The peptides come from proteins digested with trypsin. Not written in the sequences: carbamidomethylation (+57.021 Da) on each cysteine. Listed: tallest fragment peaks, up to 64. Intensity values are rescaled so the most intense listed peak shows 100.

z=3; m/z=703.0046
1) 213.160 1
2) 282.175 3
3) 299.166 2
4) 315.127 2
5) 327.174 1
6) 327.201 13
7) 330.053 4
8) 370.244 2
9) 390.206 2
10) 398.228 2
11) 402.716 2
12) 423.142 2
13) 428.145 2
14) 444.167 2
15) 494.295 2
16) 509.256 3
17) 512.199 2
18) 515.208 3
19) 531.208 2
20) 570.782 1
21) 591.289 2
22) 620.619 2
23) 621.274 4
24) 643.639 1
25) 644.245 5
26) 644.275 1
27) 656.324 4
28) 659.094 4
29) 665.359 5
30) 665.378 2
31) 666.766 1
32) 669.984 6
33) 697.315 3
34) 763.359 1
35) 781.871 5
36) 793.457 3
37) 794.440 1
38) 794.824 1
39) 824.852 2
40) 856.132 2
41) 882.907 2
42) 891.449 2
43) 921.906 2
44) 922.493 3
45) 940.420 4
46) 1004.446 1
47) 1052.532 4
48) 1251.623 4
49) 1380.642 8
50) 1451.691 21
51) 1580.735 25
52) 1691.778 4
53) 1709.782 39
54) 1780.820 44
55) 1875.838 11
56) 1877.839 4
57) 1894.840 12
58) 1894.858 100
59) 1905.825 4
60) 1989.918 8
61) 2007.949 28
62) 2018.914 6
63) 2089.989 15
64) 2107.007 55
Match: VLNAEEAEAEEEKGNFVTK (confidence 99%)
Molecular formula: C90H143N23O35 | Precursor mass error: -9.4 ppm | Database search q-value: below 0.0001 | Measured neutral mass: 2105.992 Da | Order taken from the database: A9-E11, G14-N15, F16-K19
Fragment annotation:
494.295,y4+
665.359,y6+
793.457,y7+
922.493,y8+
1251.623,y11+
1380.642,y12+
1451.691,y13+
1580.735,y14+
1709.782,y15+
1780.820,y16+
1894.858,y17+
2007.949,y18+
669.984,y18+++
213.160,b2+
327.201,b3+
656.324,b6+
781.871,y14-H2O++
1691.778,y15-H2O+
1877.839,y17-NH3+
1989.918,y18-H2O+
2107.007,precursor+
315.127,int. NAE
444.167,int. NAEE